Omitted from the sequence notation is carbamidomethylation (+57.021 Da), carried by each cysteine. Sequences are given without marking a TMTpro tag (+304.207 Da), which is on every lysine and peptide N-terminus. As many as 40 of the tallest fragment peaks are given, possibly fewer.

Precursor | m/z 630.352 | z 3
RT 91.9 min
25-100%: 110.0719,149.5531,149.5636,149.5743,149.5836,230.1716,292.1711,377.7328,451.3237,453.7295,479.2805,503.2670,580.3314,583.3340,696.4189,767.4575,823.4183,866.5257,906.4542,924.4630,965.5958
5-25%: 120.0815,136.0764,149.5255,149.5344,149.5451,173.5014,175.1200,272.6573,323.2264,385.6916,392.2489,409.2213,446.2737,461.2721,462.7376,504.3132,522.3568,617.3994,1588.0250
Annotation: y8 (866.5257) | y7 (767.4575) | Imm-H (110.0719) | y6 (696.4189) | y5 (583.3340) | y5^2+ (292.1711) | b6 (924.4630) | b5 (823.4183) | b6-H2O (906.4542) | b3 (580.3314) | y9 (965.5958) | b2 (479.2805) | y4 (446.2737) | b1 (392.2489) | y1 (175.1200) | b2-H2O (461.2721) | int(HALS) (409.2213)
Candidates: {"SSTQDTVVALHALSR": "99%"}
Cleavages seen: 11 of 14; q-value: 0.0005; Observed mass: 1888.034 Da; Order not shown by the fragments: Q4-D5, A12-S14

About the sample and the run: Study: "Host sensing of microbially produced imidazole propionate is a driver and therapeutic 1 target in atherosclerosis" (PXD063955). Organism of origin: Mus musculus. The digest was prepared with trypsin. For these measurements the instrument was Orbitrap Fusion and fragmentation was done by HCD.